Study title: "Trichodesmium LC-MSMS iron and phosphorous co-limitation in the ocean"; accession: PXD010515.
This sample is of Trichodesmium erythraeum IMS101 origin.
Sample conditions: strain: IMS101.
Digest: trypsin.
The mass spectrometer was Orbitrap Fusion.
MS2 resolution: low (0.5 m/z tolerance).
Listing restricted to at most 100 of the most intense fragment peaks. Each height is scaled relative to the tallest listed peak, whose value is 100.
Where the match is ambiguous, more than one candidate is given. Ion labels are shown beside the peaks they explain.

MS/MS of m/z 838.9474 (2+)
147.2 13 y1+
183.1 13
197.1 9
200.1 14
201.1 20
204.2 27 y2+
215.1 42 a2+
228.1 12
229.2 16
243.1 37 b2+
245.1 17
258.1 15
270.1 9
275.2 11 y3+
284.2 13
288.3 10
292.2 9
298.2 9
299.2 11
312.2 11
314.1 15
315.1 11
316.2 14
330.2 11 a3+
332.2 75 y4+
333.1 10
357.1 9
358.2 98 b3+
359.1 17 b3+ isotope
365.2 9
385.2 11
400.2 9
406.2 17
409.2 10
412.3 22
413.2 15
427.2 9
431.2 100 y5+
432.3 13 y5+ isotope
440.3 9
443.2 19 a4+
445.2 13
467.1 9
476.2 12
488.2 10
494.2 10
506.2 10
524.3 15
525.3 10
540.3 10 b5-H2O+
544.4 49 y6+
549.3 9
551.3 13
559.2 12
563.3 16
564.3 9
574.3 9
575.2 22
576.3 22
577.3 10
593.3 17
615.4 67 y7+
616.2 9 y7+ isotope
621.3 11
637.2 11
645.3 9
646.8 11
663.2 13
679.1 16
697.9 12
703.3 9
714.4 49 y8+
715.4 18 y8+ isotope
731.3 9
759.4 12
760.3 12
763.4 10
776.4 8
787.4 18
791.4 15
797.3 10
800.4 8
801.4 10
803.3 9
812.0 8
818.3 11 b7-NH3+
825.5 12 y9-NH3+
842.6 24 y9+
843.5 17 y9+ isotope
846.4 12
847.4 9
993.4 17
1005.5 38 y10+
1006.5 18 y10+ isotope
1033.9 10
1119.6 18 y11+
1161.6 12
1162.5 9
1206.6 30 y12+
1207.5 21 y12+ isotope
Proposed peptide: LEDLSNYQVAIVGAGK (99%)
Mods: none; Molecular formula: C74H121N19O25; Monoisotopic mass: 1675.8781 Da; Precursor error: +1.3 ppm; Matched intensity: 49%; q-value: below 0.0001; Residues whose order the peaks leave open: L1-E2